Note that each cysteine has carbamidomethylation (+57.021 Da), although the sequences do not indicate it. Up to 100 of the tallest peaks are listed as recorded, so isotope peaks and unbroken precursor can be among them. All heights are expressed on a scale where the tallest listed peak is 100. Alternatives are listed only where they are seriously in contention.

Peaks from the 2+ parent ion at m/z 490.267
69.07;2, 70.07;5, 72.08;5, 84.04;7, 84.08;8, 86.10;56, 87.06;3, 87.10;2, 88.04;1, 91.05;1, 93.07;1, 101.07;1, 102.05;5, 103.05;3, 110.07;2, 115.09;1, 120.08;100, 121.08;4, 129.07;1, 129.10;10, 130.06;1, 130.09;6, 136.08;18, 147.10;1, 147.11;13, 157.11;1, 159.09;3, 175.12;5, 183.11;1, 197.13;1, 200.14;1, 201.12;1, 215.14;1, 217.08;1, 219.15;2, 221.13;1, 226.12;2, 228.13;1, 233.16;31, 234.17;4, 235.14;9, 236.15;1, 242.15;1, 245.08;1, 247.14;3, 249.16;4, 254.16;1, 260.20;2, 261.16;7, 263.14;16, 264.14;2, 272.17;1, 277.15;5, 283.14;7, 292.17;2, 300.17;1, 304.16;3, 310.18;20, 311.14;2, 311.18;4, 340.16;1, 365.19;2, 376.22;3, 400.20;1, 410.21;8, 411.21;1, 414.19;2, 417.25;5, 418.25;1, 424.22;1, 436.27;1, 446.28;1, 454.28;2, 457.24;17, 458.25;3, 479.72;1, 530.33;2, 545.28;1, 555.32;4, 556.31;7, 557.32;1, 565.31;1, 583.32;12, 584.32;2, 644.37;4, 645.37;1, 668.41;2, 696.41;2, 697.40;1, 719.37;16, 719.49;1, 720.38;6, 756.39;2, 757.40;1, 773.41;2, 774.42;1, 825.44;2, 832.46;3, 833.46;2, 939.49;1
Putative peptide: FLYVFYK
Est. probability: 99%
PTMs: none | Formula: C53H70N8O10 | Matched intensity: 79% | Backbone bonds with an ion: 6 of 6 | Protein match: K Homology domain-containing protein (MEDL_6202, A0A8S3Q657) | Position in protein: 133-139 | Species: Mytilus edulis
Peak labels: Imm-F 120.08 | Imm-L/I 86.10 | a2 233.16 | y2 310.18 | Imm-Y 136.08 | y3 457.24 | y5 719.37 | internal YV 263.14 | y1 147.11 | y1-H2O 129.10 | internal YV-CO 235.14 | Imm-K-NH3 84.08 | internal YVF 410.21 | b2 261.16 | internal FY-CO 283.14 | y4 556.31 | y1-NH3 130.09 | y5+i 720.38 | internal LY 277.15 | Imm-V 72.08 | Imm-F+i 121.08 | a2+i 234.17 | internal LY-CO 249.16 | y2+i 311.18 | y3+i 458.25 | internal VF 247.14 | internal LYV 376.22 | y6 832.46 | y2-H2O 292.17 | internal VF-CO 219.15 | internal FY 311.14 | internal YV+i 264.14 | Imm-L/I+i 87.10 | y6+i 833.46 | y4+i 557.32 | internal YVF+i 411.21 | b3 424.22 | internal YV-CO+i 236.15

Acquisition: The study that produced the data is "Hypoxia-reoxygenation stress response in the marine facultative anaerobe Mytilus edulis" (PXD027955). Sample: Mytilus edulis. Sample conditions: material: digestive gland mitochondria; extract: phosphoprotein enrichment; treatment: normoxic control. Protease: trypsin. What were the spectra measured on? Q Exactive.